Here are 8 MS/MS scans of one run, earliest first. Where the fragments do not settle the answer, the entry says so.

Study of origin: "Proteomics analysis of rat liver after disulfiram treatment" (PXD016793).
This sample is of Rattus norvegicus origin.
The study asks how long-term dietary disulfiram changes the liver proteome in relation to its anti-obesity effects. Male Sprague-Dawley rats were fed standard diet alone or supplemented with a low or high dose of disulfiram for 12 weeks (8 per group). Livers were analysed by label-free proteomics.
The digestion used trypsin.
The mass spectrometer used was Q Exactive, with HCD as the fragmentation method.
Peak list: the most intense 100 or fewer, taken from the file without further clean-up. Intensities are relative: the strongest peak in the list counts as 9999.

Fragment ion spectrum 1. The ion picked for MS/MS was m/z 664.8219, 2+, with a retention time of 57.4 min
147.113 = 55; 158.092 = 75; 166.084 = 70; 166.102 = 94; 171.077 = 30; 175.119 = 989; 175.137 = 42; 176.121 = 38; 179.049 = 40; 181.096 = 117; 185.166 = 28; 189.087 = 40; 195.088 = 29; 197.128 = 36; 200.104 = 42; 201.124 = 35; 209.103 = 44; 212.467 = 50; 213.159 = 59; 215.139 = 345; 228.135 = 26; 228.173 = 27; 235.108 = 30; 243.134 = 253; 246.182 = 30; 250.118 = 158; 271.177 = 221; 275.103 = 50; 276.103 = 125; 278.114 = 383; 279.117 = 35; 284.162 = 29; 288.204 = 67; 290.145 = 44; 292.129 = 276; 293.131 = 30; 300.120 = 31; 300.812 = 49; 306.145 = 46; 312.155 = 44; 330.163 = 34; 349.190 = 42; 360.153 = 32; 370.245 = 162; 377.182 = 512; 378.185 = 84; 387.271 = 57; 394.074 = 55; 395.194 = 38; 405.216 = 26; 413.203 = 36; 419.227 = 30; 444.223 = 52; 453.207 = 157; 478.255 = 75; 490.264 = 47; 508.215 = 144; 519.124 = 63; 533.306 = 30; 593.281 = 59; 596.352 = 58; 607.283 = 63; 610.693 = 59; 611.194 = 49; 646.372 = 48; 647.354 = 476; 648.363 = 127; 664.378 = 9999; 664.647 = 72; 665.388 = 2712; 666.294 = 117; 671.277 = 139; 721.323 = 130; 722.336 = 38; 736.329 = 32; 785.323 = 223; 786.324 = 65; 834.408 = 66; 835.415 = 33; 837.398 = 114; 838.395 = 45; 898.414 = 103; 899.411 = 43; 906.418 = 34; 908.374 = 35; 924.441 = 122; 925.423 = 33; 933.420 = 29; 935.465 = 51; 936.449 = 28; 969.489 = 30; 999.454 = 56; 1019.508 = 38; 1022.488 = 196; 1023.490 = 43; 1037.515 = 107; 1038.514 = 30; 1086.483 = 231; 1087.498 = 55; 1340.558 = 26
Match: YQLSPFN(deam)HGHK (confidence 0.80); or something unlisted (confidence 0.20)
Identified fragments:
| m/z | ion |
|---|---|
| 147.113 | y1 |
| 275.103 | b2-NH3 |
| 292.129 | b2 |
| 293.131 | b2 isotope |
| 405.216 | b3 |
| 478.255 | y4 |
| 593.281 | y5 |
| 837.398 | y7 |
| 838.395 | y7 isotope |
| 906.418 | y8-H2O |
| 924.441 | y8 |
| 1019.508 | y9-H2O |
| 1037.515 | y9 |
| 1038.514 | y9 isotope |

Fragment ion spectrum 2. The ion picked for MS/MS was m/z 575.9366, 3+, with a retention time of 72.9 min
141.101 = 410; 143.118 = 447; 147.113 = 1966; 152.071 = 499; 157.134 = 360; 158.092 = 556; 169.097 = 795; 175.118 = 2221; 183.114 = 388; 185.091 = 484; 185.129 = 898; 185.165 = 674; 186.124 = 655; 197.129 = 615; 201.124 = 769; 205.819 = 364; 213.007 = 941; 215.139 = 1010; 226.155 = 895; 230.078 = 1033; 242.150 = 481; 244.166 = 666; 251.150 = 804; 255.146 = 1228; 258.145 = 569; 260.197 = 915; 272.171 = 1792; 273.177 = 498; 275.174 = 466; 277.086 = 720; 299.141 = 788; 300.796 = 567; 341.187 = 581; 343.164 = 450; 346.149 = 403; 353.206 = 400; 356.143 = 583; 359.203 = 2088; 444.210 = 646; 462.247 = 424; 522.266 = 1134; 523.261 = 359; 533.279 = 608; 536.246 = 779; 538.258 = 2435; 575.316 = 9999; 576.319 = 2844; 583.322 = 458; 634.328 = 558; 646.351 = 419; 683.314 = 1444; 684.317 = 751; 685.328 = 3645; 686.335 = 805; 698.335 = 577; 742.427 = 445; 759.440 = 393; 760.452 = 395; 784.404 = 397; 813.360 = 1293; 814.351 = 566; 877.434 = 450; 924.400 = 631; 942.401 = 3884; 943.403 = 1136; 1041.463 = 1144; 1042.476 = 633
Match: no confident match

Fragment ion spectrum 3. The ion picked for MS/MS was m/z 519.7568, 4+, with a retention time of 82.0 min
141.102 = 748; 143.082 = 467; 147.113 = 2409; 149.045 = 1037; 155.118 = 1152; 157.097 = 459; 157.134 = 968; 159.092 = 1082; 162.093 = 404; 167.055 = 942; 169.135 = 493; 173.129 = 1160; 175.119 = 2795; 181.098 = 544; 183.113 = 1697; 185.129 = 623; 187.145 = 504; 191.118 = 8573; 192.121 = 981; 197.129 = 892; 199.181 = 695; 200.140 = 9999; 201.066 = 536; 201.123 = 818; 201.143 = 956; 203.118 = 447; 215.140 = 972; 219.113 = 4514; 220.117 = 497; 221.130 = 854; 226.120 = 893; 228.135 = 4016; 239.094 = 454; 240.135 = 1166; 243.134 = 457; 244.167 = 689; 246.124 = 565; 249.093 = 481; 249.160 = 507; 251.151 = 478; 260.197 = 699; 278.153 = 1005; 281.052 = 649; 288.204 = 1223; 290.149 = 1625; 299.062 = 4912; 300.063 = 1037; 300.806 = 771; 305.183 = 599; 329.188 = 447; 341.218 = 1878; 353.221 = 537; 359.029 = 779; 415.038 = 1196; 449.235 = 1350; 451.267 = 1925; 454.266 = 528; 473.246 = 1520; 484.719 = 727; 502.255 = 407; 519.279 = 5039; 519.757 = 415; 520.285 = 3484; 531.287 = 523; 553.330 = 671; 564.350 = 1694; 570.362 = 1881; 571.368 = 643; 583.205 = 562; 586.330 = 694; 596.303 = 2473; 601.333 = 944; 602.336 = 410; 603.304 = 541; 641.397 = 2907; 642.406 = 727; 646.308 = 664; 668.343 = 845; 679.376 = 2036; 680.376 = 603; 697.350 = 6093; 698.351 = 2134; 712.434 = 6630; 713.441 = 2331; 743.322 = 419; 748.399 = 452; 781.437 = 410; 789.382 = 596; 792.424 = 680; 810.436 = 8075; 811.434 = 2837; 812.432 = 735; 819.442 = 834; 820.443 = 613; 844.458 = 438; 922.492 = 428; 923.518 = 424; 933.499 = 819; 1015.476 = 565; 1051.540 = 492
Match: EKLTFM(ox)EEEDKDLYIR with an M+1 precursor (confidence 0.90)
Identified fragments:
| m/z | ion |
|---|---|
| 175.119 | y1 |
| 240.135 | b2-H2O |
| 288.204 | y2 |
| 353.221 | b3-H2O |
| 451.267 | y3 |
| 454.266 | b4-H2O |
| 564.350 | y4 |
| 601.333 | b5-H2O |
| 602.336 | b5-H2O isotope |
| 646.308 | y10-H2O^2 |
| 679.376 | y5 |
| 680.376 | y5 isotope |
| 922.492 | y7 |
| 1051.540 | y8 |

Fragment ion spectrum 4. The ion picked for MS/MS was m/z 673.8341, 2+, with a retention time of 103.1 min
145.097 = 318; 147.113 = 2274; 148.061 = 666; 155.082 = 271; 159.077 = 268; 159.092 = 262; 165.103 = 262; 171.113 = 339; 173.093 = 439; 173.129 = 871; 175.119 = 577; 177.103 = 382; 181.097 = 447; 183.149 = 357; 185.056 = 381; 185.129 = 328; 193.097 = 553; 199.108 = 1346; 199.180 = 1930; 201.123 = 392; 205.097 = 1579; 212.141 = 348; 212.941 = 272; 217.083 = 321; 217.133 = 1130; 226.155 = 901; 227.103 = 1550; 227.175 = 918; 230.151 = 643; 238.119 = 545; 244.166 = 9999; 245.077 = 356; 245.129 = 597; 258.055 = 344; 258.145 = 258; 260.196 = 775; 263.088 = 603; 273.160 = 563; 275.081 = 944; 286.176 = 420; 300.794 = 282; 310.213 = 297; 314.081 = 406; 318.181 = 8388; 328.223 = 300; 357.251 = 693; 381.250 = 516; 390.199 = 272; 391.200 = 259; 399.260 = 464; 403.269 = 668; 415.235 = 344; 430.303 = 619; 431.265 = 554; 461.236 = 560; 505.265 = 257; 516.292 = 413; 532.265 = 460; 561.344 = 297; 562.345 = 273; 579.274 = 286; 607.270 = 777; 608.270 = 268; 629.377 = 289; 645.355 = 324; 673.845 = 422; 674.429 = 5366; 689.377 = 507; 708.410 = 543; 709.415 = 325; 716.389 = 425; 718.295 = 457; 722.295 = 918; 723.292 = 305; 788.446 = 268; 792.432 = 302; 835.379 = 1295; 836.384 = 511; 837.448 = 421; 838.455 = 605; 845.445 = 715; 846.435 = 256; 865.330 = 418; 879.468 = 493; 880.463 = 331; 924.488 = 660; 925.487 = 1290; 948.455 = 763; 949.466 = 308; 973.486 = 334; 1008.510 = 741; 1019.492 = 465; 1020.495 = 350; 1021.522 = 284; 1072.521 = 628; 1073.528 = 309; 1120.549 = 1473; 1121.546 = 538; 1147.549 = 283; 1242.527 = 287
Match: (+26)-EAFQEALAAAGDK (confidence 0.40); or something unlisted (confidence 0.60)
Identified fragments:
| m/z | ion |
|---|---|
| 147.113 | y1 |
| 199.108 | a2 |
| 227.103 | b2 |
| 390.199 | y4 |
| 461.236 | y5 |
| 532.265 | y6 |
| 645.355 | y7 |
| 716.389 | y8 |
| 845.445 | y9 |
| 973.486 | y10 |
| 1120.549 | y11 |
| 1121.546 | y11 isotope |

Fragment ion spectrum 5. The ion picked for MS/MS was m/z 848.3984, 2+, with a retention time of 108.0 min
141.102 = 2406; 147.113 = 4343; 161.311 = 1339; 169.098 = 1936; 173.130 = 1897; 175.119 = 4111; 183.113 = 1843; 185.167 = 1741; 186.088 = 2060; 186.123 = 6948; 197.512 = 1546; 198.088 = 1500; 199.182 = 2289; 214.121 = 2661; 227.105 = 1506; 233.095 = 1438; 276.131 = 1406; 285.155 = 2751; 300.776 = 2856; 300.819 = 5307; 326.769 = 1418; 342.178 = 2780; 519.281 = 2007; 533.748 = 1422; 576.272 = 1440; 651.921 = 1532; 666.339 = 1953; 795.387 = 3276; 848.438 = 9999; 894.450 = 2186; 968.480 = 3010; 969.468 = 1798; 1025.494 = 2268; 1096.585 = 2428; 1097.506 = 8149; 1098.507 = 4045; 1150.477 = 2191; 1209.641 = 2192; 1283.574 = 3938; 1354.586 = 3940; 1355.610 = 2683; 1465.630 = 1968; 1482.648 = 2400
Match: NVQAEEMVEFS(fo)SGLK (confidence 0.45); or NVQAEEMVEFSS(fo)GLK (confidence 0.45)
Same sequence; the site is what is uncertain.
Identified fragments (first sequence):
| m/z | ion |
|---|---|
| 147.113 | y1 |
| 186.123 | a2 |
| 214.121 | b2 |
| 342.178 | b3 |
| 519.281 | y5 |
| 666.339 | y6 |
| 795.387 | y7 |
| 894.450 | y8 |
| 1025.494 | y9 |
| 1283.574 | y11 |
| 1465.630 | y13-NH3 |
| 1482.648 | y13 |

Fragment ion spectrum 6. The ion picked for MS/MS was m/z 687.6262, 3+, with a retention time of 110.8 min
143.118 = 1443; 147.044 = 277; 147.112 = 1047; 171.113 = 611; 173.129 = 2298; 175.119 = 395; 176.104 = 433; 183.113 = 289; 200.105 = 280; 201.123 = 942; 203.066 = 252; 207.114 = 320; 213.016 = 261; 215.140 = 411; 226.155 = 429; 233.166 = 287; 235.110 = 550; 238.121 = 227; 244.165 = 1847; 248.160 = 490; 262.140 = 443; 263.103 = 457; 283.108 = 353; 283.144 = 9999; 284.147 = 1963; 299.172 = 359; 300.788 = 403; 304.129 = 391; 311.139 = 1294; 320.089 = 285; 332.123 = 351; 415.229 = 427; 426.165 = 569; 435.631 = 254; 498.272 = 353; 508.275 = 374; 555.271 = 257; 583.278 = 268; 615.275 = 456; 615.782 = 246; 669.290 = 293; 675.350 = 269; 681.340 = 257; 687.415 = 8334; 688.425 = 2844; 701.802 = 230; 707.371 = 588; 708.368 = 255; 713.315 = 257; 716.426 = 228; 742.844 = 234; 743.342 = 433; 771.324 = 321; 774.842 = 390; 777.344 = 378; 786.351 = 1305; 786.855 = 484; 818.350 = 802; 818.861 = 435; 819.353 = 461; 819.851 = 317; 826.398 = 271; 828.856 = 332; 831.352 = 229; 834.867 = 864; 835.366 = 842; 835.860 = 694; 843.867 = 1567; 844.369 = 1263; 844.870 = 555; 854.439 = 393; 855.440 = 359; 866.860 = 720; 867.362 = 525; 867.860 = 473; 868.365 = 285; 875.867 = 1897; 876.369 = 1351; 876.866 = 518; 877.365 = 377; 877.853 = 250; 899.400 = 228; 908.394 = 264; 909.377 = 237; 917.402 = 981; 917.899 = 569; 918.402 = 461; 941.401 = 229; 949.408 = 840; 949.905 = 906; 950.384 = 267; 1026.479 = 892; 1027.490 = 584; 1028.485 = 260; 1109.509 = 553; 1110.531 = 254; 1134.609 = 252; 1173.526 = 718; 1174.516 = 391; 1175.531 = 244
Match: YFDSFGDLSSASAIM(ox)GNPK plus a calcium ion in place of two protons (+37.947 Da), site not determined (confidence 0.90)
Identified fragments:
| m/z | ion |
|---|---|
| 147.112 | y1 |
| 226.155 | y2-H2O |
| 244.165 | y2 |
| 283.144 | a2 |
| 284.147 | a2 isotope |
| 311.139 | b2 |
| 415.229 | y4 |
| 426.165 | b3 |
| 675.350 | y6 |
| 774.842 | y15^2 |
| 786.351 | y16-CH4SO^2 |
| 786.855 | y16-CH4SO^2 isotope |
| 818.350 | y16^2 |
| 843.867 | y17-CH4SO^2 |
| 844.369 | y17-CH4SO^2 isotope |
| 844.870 | y17-CH4SO^2 2nd isotope |
| 866.860 | y17-H2O^2 |
| 867.362 | y17-H2O^2 isotope |
| 867.860 | y17-H2O^2 2nd isotope |
| 868.365 | y17-H2O^2 3rd isotope |
| 875.867 | y17^2 |
| 876.369 | y17^2 isotope |
| 876.866 | y17^2 2nd isotope |
| 877.365 | y17^2 3rd isotope |
| 917.402 | y18-CH4SO^2 |
| 917.899 | y18-CH4SO^2 isotope |
| 918.402 | y18-CH4SO^2 2nd isotope |
| 949.408 | y18^2 |
| 949.905 | y18^2 isotope |

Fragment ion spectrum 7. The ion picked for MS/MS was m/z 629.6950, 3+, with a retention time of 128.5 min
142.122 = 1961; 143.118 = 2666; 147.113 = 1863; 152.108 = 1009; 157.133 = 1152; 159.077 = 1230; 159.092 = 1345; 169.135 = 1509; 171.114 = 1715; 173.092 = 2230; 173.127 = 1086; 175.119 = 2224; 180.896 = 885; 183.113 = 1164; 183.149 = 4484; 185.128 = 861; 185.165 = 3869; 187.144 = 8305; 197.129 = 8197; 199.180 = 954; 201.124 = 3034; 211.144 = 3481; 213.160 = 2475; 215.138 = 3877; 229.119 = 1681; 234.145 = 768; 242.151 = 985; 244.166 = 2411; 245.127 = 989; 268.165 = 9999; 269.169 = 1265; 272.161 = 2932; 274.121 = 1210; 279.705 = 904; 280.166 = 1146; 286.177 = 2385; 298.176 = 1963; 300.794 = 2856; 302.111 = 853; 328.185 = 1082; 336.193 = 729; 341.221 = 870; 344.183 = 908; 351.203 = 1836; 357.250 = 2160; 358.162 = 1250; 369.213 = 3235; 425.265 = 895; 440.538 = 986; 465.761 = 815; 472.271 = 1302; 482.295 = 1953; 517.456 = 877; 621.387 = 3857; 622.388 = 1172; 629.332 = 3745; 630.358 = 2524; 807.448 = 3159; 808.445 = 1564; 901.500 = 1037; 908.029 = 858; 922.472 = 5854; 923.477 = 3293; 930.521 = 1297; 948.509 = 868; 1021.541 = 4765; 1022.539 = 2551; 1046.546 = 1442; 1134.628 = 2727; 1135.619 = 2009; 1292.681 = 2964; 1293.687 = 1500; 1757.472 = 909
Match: LTAVPLSALVDE(cam)PVHIR (confidence 0.75); or something unlisted (confidence 0.25)
Identified fragments:
| m/z | ion |
|---|---|
| 143.118 | int. AV-CO |
| 157.133 | int. AL-CO |
| 159.077 | int. SA |
| 171.114 | int. AV |
| 173.092 | int. TA |
| 173.127 | int. LS-CO |
| 175.119 | y1 |
| 183.113 | int. LS-H2O |
| 183.149 | int. PL-CO |
| 185.128 | int. AL |
| 185.165 | int. LV-CO |
| 187.144 | a2 |
| 197.129 | b2-H2O |
| 201.124 | int. LS |
| 211.144 | int. PL |
| 213.160 | int. LV |
| 215.138 | b2 |
| 268.165 | b3-H2O |
| 269.169 | b3-H2O isotope |
| 272.161 | int. TAV |
| 280.166 | int. PLS-H2O |
| 286.177 | b3 |
| 298.176 | int. PLS |
| 328.185 | int. LVD |
| 369.213 | int. TAVP |
| 425.265 | y3 |
| 482.295 | b5 |
| 621.387 | y5 |
| 622.388 | y5 isotope |
| 807.448 | y6 |
| 808.445 | y6 isotope |
| 922.472 | y7 |
| 923.477 | y7 isotope |
| 1021.541 | y8 |
| 1022.539 | y8 isotope |
| 1134.628 | y9 |
| 1292.681 | y11 |
| 1293.687 | y11 isotope |

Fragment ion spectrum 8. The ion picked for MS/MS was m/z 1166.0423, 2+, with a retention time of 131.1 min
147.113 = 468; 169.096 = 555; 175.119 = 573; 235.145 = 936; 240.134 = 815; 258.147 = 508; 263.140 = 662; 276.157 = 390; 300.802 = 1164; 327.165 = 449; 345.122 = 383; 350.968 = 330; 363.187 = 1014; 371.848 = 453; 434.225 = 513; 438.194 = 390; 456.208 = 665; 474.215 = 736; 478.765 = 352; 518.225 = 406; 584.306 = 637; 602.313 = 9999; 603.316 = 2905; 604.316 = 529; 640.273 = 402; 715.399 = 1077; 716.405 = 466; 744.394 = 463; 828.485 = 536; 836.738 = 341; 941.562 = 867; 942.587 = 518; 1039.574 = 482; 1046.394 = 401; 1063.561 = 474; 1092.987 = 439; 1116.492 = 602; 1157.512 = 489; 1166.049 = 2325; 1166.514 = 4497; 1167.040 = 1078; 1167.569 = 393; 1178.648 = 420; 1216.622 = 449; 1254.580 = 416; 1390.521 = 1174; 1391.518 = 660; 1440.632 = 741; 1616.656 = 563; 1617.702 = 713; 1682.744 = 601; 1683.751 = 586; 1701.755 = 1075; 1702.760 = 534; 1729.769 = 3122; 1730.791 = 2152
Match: VYEGSILEADC(cam)DILIPAASEK with a calcium ion in place of two protons (+37.947 Da); the site is not settled (confidence 0.90)
Identified fragments:
| m/z | ion |
|---|---|
| 147.113 | y1 |
| 169.096 | int. PA |
| 235.145 | a2 |
| 240.134 | int. PAA |
| 258.147 | y2-H2O |
| 263.140 | b2 |
| 276.157 | y2 |
| 327.165 | int. PAAS |
| 363.187 | y3 |
| 434.225 | y4 |
| 456.208 | int. PAASE |
| 518.225 | b5-H2O |
| 584.306 | y6-H2O |
| 602.313 | y6 |
| 603.316 | y6 isotope |
| 604.316 | y6 2nd isotope |
| 715.399 | y7 |
| 716.405 | y7 isotope |
| 744.394 | b7-H2O |
| 828.485 | y8 |
| 941.562 | y9 |
| 1039.574 | y10-NH3 |
| 1116.492 | y20^2 |
| 1157.512 | prec-NH3^2 |
| 1216.622 | y11 |
| 1390.521 | b12 |
| 1391.518 | b12 isotope |
| 1440.632 | y13 |
| 1616.656 | b14 |
| 1682.744 | y15 |
| 1683.751 | y15 isotope |
| 1729.769 | b15 |